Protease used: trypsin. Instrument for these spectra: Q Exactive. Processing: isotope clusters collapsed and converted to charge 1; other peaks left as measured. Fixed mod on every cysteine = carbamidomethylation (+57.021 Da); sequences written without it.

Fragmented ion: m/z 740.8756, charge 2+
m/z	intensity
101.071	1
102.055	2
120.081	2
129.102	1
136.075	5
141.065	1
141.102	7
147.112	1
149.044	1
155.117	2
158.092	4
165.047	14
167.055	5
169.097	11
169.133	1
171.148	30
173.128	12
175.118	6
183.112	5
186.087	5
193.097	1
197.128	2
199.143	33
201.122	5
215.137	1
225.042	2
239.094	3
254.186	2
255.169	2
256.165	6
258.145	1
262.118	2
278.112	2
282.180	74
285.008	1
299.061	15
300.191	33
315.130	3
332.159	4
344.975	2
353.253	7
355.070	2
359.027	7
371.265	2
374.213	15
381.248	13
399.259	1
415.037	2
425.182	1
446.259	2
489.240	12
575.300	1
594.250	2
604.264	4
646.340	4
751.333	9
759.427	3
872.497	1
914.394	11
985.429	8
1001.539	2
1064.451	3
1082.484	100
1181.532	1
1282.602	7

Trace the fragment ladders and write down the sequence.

Given a precursor m/z of 740.8756 and a charge of 2+, the neutral mass equals 1479.737 Da.

y ions: C-terminus first, starting mass water plus a proton (19.018):
y1 175.118: +156.100 = R
y3 374.213: +199.095 = maybe A + Q; order not shown
y4 489.240: +115.027 = D
y5 604.264: +115.024 = D
y6 751.333: +147.069 = F
y7 914.394: +163.061 = Y
y8 985.429: +71.035 = A
y9 1082.484: +97.055 = P
y11 1282.602: +200.118 = maybe L/I + S, or T + V; order not shown
Beyond the last y ion, up to the whole peptide (MH+): 198.14 = maybe V + V

b series, N-terminal end first, starting from the mass of a proton (1.007):
b2 199.143: +198.136 = maybe V + V
b3 300.191: +101.048 = T
b4 399.259: +99.068 = V

Result: [198.136 Da]TVPAYFDD[199.095 Da]R, incomplete where a mass is shown.

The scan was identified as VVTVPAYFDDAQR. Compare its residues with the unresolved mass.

198.136 Da is VV, whose residues add up to 198.137.
199.095 Da is AQ, whose residues add up to 199.096.
Peptide mass: 1479.736 Da (calculated).

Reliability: high, 99%
Peak identities: immonium Q = 101.071, immonium F = 120.081, immonium Y = 136.075, internal PA-CO = 141.102, y1-NH3 = 158.092, internal PA = 169.097, internal VP-CO = 169.133, a2 = 171.148, internal VT-CO = 173.128, y1 = 175.118, internal VT-H2O = 183.112, internal VP = 197.128, b2 = 199.143, internal VT = 201.122, b3-H2O = 282.180, b3 = 300.191, internal DAQ = 315.130, internal PAY = 332.159, a4 = 371.265, y3 = 374.213, b4-H2O = 381.248, b4 = 399.259, y4 = 489.240, internal PAYFD = 594.250, y5 = 604.264, y6 = 751.333, y7 = 914.394, y8 = 985.429, y9 = 1082.484, y11 = 1282.602